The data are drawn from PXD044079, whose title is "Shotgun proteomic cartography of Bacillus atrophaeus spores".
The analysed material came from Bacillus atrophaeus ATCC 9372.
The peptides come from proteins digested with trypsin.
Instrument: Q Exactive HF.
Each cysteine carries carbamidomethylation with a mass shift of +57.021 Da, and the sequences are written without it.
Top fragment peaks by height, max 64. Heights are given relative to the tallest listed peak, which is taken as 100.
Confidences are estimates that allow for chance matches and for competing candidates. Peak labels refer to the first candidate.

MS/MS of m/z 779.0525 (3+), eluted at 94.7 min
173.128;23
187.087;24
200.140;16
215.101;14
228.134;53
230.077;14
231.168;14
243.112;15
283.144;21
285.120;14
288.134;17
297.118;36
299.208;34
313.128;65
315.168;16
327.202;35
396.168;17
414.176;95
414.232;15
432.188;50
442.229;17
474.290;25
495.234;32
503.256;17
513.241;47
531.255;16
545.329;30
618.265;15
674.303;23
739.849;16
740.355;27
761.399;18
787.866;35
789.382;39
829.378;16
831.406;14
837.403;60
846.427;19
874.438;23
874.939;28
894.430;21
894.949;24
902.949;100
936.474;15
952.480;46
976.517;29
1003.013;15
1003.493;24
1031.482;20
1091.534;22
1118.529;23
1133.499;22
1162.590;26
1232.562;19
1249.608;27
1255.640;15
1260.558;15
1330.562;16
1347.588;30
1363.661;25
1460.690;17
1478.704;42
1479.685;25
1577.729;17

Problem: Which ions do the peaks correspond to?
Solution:
- 200.140: internal AK
- 215.101: internal VD
- 228.134: internal GGI
- 230.077: internal DN
- 231.168: y2
- 288.134: internal WT
- 313.128: b3-H2O
- 327.202: internal VGGI
- 414.176: b4-H2O
- 414.232: internal AKDV
- 432.188: b4
- 442.229: internal IVDN
- 474.290: y4
- 503.256: a5
- 513.241: b5-H2O
- 531.255: b5
- 545.329: y5
- 739.849: y14 2+
- 740.355: y14 2+ isotope
- 761.399: y7
- 787.866: b16 2+
- 789.382: y15 2+
- 829.378: b17-H2O 2+
- 837.403: y16-NH3 2+
- 874.438: y17 2+
- 874.939: y17 2+ isotope
- 894.430: y18-NH3 2+
- 902.949: y18 2+
- 952.480: y19 2+
- 976.517: y9
- 1003.013: y20 2+
- 1162.590: y11
- 1249.608: y12
- 1363.661: y13
- 1460.690: y14-H2O
- 1478.704: y14

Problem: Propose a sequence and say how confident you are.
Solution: GSWTVGGIVDNSADSKTDAKDVI 99%

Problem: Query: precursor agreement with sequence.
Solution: The deviation from the calculated m/z of 779.0519 is +0.7 ppm.

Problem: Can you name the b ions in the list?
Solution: b4, b5 and b16.

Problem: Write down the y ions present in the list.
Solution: y2, y4, y5, y7, y9, y11, y12, y13, y14, y15, y17, y18, y19 and y20.